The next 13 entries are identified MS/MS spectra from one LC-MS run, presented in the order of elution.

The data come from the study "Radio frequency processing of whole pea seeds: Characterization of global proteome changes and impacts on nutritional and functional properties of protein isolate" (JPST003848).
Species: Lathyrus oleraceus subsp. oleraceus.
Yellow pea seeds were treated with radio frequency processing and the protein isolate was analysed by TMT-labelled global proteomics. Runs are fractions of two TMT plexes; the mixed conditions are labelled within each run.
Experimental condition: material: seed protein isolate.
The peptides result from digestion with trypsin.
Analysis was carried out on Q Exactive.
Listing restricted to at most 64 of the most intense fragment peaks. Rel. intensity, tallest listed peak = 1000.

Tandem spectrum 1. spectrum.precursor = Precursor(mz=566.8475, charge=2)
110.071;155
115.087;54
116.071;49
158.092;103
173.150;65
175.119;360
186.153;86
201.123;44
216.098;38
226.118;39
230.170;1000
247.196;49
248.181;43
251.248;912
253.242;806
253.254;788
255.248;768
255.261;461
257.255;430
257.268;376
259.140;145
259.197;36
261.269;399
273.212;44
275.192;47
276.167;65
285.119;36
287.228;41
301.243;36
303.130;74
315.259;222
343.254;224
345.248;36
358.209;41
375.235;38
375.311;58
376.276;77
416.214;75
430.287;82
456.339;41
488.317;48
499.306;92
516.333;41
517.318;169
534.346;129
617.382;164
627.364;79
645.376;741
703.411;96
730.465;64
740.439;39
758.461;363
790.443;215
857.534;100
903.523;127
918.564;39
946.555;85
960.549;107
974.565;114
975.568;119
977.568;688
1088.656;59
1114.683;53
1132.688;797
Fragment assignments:
y1 +R	175.119
y2 +T	276.167
y3 +V	375.235
y4 +I	488.317
y6 +SQ	703.411
y7 +S	790.443
b1 +(tmt)-L	343.254
b2 +S	430.287
b3 +S	517.318
b4 +Q	645.376
b5 +I	758.461
b6 +V	857.534
y1-NH3	158.092
y2-NH3	259.140
y3-NH3	358.209
b3-H2O	499.306
b4-H2O	627.364
a1	315.259
a4	617.382
a5	730.465
prec	1132.688
internal SSQ-H2O	285.119
internal SSQ	303.130
internal SSQI	416.214
tag ion	230.170
Top hit: (tmt)-LSSQIVTR
Est. probability: 0.99
Other contenders: none
Modifications: a TMT 6/10/11-plex tag on the N-terminus
Explained intensity: 42%
Bond coverage: 7 of 7
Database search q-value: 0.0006
Residues whose order the peaks leave open: none

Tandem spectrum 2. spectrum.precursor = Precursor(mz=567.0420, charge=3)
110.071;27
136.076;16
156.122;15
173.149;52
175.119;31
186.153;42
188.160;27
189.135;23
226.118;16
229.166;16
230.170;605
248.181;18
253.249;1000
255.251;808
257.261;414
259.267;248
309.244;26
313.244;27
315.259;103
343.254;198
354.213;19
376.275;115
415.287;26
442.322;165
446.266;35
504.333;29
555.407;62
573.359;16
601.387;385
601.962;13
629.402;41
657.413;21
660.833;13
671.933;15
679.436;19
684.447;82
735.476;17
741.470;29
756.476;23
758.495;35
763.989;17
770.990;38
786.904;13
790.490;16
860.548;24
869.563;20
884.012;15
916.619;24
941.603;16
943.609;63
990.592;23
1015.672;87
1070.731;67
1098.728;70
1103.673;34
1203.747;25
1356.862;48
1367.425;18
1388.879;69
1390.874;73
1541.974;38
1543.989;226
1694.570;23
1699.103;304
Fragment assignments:
y1 +K(tmt)	376.275
y2 +Q	504.333
y3 +P	601.387
y5 +GK(tmt)	1015.672
y7++ +LE	629.402
y8 +V	1356.862
b1 +(tmt)-L	343.254
b2 +V	442.322
b3 +L	555.407
b4 +E	684.447
b5 +G	741.470
b6 +K(tmt)	1098.728
a1	315.259
a6	1070.731
prec	1699.103
internal LEGK(tmt)	657.413
tag ion	230.170
Top hit: (tmt)-LVLEGK(tmt)PQK(tmt)
Est. probability: 0.99
Other contenders: none
Modifications: a TMT 6/10/11-plex tag on the N-terminus, a TMT 6/10/11-plex tag on K6 and a TMT 6/10/11-plex tag on K9
Explained intensity: 39%
Bond coverage: 8 of 8
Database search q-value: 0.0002
Residues whose order the peaks leave open: none

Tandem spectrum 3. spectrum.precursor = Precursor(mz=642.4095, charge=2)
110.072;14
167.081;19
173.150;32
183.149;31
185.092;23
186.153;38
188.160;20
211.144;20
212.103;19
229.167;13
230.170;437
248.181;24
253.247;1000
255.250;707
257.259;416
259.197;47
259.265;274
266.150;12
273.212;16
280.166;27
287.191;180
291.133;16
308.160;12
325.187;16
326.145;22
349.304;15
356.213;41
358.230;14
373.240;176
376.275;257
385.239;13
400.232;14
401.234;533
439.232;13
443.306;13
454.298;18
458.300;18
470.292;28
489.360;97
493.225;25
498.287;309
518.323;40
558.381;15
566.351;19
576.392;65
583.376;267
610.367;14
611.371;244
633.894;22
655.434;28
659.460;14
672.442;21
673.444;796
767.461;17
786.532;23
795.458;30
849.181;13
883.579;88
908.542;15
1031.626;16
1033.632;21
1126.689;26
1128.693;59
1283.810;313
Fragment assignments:
y1 +K(tmt)	376.275
y2 +I	489.360
y3 +S	576.392
y4 +P	673.444
y5 +I	786.532
y6 +P	883.579
b1 +(tmt)-G	287.191
b2 +N	401.234
b3 +P	498.287
b4 +I	611.371
b6 +PS	795.458
b7 +I	908.542
y3-H2O	558.381
y4-H2O	655.434
a1	259.197
a2	373.240
a3	470.292
a4	583.376
a6	767.461
prec-NH3++	633.894
prec	1283.810
internal PS-H2O	167.081
internal PI-CO	183.149
internal PS	185.092
internal PI	211.144
internal NP	212.103
internal NPI	325.187
tag ion	230.170
Top hit: (tmt)-GNPIPSIK(tmt)
Est. probability: 0.99
Other contenders: none
Modifications: a TMT 6/10/11-plex tag on the N-terminus and a TMT 6/10/11-plex tag on K8
Explained intensity: 57%
Bond coverage: 7 of 7
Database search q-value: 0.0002
Residues whose order the peaks leave open: none

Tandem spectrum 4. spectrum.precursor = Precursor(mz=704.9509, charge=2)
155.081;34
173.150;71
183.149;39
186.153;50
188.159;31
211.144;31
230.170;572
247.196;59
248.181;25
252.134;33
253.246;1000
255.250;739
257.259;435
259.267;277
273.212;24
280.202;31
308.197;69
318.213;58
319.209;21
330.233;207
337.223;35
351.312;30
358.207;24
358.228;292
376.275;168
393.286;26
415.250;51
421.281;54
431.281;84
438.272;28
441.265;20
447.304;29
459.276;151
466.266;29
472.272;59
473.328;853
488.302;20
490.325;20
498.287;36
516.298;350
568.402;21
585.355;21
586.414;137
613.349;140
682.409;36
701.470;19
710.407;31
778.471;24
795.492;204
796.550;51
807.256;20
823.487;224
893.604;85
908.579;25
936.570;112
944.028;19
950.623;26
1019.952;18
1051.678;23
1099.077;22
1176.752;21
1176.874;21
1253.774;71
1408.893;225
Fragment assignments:
y1 +K(tmt)	376.275
y2 +P	473.328
y3 +L	586.414
y5 +PI	796.550
y6 +P	893.604
y6++	447.304
y7 +G	950.623
y8 +T	1051.678
b1 +(tmt)-Q	358.228
b2 +T	459.276
b3 +G	516.298
b4 +P	613.349
b5 +P	710.407
b6 +I	823.487
b7 +L	936.570
y3-H2O	568.402
b2-H2O	441.265
b3-H2O	498.287
a1	330.233
a2	431.281
a3	488.302
a4	585.355
a5	682.409
a6	795.492
a7	908.579
prec	1408.893
internal GPP	252.134
internal PPI	308.197
internal PPIL	421.281
tag ion	230.170
Top hit: (tmt)-QTGPPILPK(tmt)
Est. probability: 0.99
Other contenders: none
Modifications: a TMT 6/10/11-plex tag on the N-terminus and a TMT 6/10/11-plex tag on K9
Explained intensity: 55%
Bond coverage: 8 of 8
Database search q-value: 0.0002
Residues whose order the peaks leave open: none

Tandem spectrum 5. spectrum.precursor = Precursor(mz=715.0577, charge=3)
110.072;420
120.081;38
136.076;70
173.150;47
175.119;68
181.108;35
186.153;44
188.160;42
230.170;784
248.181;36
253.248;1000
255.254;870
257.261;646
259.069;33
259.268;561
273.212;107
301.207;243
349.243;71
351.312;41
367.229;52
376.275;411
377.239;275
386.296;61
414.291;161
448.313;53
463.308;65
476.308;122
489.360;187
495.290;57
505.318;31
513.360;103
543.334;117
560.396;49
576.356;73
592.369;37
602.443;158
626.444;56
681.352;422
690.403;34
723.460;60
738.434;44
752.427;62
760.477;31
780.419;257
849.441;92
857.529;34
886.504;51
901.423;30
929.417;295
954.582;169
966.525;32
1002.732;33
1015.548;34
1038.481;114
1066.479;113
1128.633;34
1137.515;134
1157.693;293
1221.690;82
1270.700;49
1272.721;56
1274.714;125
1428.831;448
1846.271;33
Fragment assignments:
y1 +K[+229.1629]	376.275
y2 +I	489.360
y3 +L	602.443
b1 +[+229.1629]-H	367.229
b2 +Q	495.290
b4 +AD	681.352
b5 +V	780.419
b6 +C[+45.9877]	929.417
b7 +H	1066.479
b8 +A	1137.515
a5	752.427
a6	901.423
a7	1038.481
H immonium	110.072
Y immonium	136.076
tag ion	230.170
Top hit: [+229.1629]-HQADVC[+45.9877]HAYQLLIK[+229.1629]
Est. probability: 0.90
Other contenders: none

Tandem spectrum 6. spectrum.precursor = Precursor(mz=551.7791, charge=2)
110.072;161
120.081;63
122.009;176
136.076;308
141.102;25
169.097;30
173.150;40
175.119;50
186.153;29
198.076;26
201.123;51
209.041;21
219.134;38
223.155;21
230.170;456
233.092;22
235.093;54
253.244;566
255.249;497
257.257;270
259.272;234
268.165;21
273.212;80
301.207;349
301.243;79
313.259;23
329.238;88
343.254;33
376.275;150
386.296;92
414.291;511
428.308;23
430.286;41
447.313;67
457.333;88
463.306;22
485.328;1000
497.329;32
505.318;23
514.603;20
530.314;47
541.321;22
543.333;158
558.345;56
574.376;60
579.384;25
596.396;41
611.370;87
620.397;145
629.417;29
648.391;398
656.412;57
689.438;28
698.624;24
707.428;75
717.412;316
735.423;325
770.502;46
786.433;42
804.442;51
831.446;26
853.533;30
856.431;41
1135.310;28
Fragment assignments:
y2 +LS	219.134
b1 +[+229.1629]-A	301.207
b2 +L	414.291
b3 +A	485.328
b4 +Y	648.391
b5 +S	735.423
y2-H2O	201.123
b5-H2O	717.412
a1	273.212
a2	386.296
a3	457.333
a4	620.397
a5	707.428
Y immonium	136.076
tag ion	230.170
Top hit: [+229.1629]-ALAYSC[+45.9877]LS
Est. probability: 0.90
Other contenders: none

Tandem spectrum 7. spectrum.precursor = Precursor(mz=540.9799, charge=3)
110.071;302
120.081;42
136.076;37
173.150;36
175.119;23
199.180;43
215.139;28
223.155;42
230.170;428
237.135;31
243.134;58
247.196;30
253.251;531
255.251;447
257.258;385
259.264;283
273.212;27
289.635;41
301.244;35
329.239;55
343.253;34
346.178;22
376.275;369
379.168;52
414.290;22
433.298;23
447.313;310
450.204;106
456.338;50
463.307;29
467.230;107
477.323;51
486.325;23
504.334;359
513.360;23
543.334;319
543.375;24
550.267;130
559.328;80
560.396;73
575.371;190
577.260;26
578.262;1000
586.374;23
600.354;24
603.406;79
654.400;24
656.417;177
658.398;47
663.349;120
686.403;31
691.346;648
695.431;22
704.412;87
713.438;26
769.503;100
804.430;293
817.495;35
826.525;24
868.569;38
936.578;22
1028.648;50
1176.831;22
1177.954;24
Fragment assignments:
y1 +K[+229.1629]	376.275
y2 +A	447.313
y3 +G	504.334
y4 +A	575.371
y5 +E	704.412
y6 +L	817.495
b1 +[+229.1629]-C[+45.9877]	379.168
b2 +A	450.204
b3 +Q	578.262
b4 +I	691.346
b5 +L	804.430
y3-H2O	486.325
y5-H2O	686.403
a3	550.267
a4	663.349
internal LE-CO	215.139
internal LE	243.134
tag ion	230.170
Top hit: [+229.1629]-C[+45.9877]AQILLEAGAK[+229.1629]
Est. probability: 0.90
Other contenders: none

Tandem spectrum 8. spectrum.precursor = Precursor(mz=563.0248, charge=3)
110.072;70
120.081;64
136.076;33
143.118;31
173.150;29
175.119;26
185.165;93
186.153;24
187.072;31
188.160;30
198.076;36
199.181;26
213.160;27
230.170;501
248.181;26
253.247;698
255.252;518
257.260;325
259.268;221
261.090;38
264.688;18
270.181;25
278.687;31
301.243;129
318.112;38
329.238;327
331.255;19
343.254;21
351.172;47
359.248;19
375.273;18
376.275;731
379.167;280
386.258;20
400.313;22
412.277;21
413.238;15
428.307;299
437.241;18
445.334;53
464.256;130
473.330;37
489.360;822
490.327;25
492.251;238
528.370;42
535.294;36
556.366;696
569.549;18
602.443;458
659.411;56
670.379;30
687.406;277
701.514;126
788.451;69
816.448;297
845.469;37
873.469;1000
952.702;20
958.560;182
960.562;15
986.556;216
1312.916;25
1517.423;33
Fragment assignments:
y1 +K(tmt)	376.275
y2 +L	489.360
y3 +I	602.443
y4 +V	701.514
b1 +(tmt)-V	329.238
b2 +V	428.307
b3 +Q	556.366
b4 +M	687.406
b5 +E	816.448
b6 +G	873.469
b7 +L	986.556
y1-NH3	359.248
b4-NH3	670.379
a1	301.243
a2	400.313
a3	528.370
a4	659.411
a5	788.451
a6	845.469
a7	958.560
internal LV-CO	185.165
internal EG	187.072
internal LV	213.160
internal ME	261.090
internal GLV	270.181
internal MEG	318.112
tag ion	230.170
Top hit: (tmt)-VVQMEGLVILK(tmt)
Est. probability: 0.99
Other contenders: none
Modifications: a TMT 6/10/11-plex tag on the N-terminus and a TMT 6/10/11-plex tag on K11
Explained intensity: 67%
Bond coverage: 10 of 10
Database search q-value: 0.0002
Residues whose order the peaks leave open: none

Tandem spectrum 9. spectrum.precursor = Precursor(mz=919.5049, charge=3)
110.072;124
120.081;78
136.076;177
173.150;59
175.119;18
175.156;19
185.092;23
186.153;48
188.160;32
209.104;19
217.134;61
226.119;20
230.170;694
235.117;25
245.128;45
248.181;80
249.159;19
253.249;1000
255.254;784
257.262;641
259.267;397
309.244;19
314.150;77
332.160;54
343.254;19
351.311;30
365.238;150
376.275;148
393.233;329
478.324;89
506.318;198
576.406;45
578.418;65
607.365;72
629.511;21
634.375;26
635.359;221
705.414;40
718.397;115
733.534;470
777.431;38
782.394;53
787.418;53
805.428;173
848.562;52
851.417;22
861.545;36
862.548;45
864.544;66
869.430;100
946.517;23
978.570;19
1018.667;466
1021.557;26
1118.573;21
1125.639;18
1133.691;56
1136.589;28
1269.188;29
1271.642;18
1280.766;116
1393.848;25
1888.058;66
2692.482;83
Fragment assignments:
y1 +K(tmt)	376.275
y2 +K(tmt)	733.534
y3 +D	848.562
y5 +GL	1018.667
y6 +D	1133.691
y7 +F	1280.766
y8 +L	1393.848
y12	1888.058
b1 +(tmt)-Y	393.233
b2 +I	506.318
b3 +E	635.359
b4 +M(ox)	782.394
b5 +S	869.430
b4-CH4SO	718.397
b5-CH4SO	805.428
b5-H2O	851.417
b8-CH4SO	1136.589
a1	365.238
a2	478.324
a3	607.365
internal SPF-H2O	314.150
internal SPF	332.160
F immonium	120.081
Y immonium	136.076
tag ion	230.170
Top hit: (tmt)-YIEM(ox)SPFSYLFDGLDK(tmt)K(tmt)
Est. probability: 0.99
Other contenders: none
Modifications: a TMT 6/10/11-plex tag on the N-terminus, oxidation on M4, a TMT 6/10/11-plex tag on K16 and a TMT 6/10/11-plex tag on K17
Explained intensity: 49%
Bond coverage: 12 of 16
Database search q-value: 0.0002
Residues whose order the peaks leave open: P6-Y9, G13-L14

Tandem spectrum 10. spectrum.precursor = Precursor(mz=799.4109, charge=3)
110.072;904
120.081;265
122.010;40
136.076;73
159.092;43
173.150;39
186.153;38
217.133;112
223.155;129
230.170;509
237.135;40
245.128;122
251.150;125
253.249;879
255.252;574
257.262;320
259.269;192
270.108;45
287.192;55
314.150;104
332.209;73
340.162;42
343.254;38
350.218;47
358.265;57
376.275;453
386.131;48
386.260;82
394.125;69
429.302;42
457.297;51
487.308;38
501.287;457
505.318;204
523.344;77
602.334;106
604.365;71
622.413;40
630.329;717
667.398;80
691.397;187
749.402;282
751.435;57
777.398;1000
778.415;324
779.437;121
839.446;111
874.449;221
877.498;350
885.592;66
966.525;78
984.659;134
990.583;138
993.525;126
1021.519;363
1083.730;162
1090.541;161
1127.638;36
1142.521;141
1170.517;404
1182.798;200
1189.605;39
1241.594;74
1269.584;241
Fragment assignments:
y1 +K[+229.1629]	376.275
y2 +E	505.318
y3 +W	691.397
y5 +VS	877.498
y6 +L	990.583
y7 +H	1127.638
b1 +[+229.1629]-G	287.192
b2 +V	386.260
b3 +D	501.287
b4 +E	630.329
b5 +F	777.398
b6 +P	874.449
b7 +F	1021.519
b8 +C[+45.9877]	1170.517
b9 +V	1269.584
y2-H2O	487.308
a2	358.265
a4	602.334
a5	749.402
a7	993.525
a8	1142.521
a9	1241.594
internal FP-CO	217.133
internal HL-CO	223.155
internal VH	237.135
internal FP	245.128
internal HL	251.150
internal VHL	350.218
internal C[+45.9877]VH	386.131
internal PFC[+45.9877]	394.125
H immonium	110.072
F immonium	120.081
W immonium	159.092
tag ion	230.170
Top hit: [+229.1629]-GVDEFPFC[+45.9877]VHLVSWEK[+229.1629]
Est. probability: 0.90
Other contenders: none

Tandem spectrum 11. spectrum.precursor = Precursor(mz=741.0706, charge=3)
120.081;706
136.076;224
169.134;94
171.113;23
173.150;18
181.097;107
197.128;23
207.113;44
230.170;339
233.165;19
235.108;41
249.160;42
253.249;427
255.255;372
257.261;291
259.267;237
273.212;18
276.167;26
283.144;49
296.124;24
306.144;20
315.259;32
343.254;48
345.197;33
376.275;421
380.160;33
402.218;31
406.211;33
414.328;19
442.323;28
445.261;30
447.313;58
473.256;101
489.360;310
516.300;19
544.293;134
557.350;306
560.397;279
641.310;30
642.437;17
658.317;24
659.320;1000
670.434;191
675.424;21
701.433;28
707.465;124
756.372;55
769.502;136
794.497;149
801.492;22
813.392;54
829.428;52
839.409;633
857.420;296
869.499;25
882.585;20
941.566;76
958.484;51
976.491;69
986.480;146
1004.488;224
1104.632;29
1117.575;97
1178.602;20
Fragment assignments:
y1 +K(tmt)	376.275
y2 +L	489.360
y3 +A	560.397
y4 +F	707.465
y5 +S	794.497
y6 +F	941.566
y7 +Y	1104.632
b1 +(tmt)-D	345.197
b2 +G	402.218
b3 +A	473.256
b4 +A	544.293
b5 +D	659.320
b6 +P	756.372
b7 +T	857.420
b8 +F	1004.488
b9 +L	1117.575
b5-H2O	641.310
b7-H2O	839.409
b8-H2O	986.480
a3	445.261
a4	516.300
a7	829.428
a8	976.491
internal FS-CO	207.113
internal FS	235.108
internal SFA	306.144
F immonium	120.081
Y immonium	136.076
tag ion	230.170
Top hit: (tmt)-DGAADPTFLYFSFALK(tmt)
Est. probability: 0.99
Other contenders: none
Modifications: a TMT 6/10/11-plex tag on the N-terminus and a TMT 6/10/11-plex tag on K16
Explained intensity: 66%
Bond coverage: 15 of 15
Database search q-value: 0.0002
Residues whose order the peaks leave open: none

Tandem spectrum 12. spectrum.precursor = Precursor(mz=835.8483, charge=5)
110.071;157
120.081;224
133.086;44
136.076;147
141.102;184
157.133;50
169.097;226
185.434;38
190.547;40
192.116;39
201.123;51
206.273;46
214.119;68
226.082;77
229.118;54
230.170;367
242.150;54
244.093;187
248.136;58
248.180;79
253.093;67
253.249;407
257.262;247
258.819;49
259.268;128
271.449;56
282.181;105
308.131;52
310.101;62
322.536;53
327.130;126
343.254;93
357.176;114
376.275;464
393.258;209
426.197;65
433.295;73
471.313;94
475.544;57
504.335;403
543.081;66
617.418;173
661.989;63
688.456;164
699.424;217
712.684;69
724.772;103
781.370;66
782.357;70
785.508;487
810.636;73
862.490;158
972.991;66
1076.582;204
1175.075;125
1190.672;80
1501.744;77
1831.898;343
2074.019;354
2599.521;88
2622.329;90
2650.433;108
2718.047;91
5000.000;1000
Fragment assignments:
y1 +K[+229.1629]	376.275
y2 +Q	504.335
y3 +L	617.418
y4 +A	688.456
y5 +P	785.508
y5++	393.258
b1 +[+229.1629]-L	343.254
b2 +Q	471.313
b4 +LD	699.424
b5 +Y	862.490
b7 +VD	1076.582
b13	1831.898
b14++ +I	972.991
b15 +E	2074.019
internal PA-CO	141.102
internal PA	169.097
internal SL	201.123
internal VN	214.119
internal LD	229.118
internal QL	242.150
internal DQ	244.093
internal HD	253.093
internal IPA	282.181
internal QLD	357.176
H immonium	110.071
F immonium	120.081
Y immonium	136.076
tag ion	230.170
Top hit: [+229.1629]-LQLDYVDILQC[+45.9877]HDIEFGSLDQIVNETIPALQK[+229.1629]
Est. probability: 0.90
Other contenders: none

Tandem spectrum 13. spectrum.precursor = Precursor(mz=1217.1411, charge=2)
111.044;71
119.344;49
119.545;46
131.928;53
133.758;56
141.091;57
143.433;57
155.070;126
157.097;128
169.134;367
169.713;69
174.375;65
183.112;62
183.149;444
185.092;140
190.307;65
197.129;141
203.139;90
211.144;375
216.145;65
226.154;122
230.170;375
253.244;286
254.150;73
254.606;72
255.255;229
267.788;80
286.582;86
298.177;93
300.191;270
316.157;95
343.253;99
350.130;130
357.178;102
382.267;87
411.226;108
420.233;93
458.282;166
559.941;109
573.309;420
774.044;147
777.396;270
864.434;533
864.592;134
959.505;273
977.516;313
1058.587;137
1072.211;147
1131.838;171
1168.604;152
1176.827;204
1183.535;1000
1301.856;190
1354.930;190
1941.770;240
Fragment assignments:
y2 +LA	203.139
y3 +P	300.191
b1 +[+229.1629]-I	343.253
b2 +D	458.282
b3 +D	573.309
b5 +FG	777.396
b6 +S	864.434
b7 +L	977.516
b9 +C[+45.9877]G	1183.535
b7-H2O	959.505
internal GPV	254.150
internal SPL	298.177
internal LDQ	357.178
tag ion	230.170
Top hit: [+229.1629]-IDDFGSLC[+45.9877]GPVLDQVIVSPLA
Est. probability: 0.90
Other contenders: none